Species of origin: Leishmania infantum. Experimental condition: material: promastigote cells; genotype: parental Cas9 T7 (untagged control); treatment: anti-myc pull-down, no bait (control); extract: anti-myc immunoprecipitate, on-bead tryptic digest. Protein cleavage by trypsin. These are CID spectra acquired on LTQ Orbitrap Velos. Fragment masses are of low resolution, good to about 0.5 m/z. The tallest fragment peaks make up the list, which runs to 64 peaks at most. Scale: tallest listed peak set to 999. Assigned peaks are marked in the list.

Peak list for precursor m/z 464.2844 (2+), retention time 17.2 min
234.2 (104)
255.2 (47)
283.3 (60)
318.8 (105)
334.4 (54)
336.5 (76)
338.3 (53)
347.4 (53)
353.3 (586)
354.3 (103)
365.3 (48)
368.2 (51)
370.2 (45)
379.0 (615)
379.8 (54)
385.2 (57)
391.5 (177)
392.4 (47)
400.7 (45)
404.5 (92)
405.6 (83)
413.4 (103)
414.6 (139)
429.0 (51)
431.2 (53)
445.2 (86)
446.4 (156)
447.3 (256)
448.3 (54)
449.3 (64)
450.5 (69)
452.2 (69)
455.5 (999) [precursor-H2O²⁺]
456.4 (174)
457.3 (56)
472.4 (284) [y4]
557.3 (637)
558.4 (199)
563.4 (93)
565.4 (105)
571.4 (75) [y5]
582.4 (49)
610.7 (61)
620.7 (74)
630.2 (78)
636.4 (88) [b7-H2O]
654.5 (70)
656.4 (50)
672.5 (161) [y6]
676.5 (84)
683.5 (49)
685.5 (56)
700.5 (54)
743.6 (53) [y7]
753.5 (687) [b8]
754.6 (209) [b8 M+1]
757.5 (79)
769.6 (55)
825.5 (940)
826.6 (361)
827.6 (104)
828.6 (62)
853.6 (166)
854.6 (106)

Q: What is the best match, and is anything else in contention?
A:
- LAATVPTVR (secure)

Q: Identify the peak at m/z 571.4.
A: m/z 571.4: y5, the last 5 residues (VPTVR), charge 1+.